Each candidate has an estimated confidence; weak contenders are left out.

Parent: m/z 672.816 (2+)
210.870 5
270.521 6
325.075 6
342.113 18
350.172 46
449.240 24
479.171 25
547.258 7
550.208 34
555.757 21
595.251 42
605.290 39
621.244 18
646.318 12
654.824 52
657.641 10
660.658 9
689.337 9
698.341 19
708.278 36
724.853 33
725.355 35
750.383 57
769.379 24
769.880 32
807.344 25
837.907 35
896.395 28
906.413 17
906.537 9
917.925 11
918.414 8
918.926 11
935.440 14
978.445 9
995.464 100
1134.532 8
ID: NAFDFPGFVPAY
Estimated probability: 0.80
Other possibilities: none close
Precursor neutral mass: 1343.617 Da
Interpreted peaks: 350.172 y3, 449.240 y4, 595.251 b5, 750.383 y7, 896.395 b8, 978.445 b9-NH3, 995.464 b9

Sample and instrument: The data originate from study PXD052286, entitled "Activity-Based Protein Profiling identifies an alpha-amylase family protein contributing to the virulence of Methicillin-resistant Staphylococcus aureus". The sample derives from Staphylococcus aureus. Sample details: strain: USA300 JE2; material: cells; medium: tryptic soy agar with 100 mM MgCl2; time: 24 h growth; extract: streptavidin enrichment of probe-labelled proteins. enzyme=trypsin. Which instrument and fragmentation? LTQ Orbitrap and CID.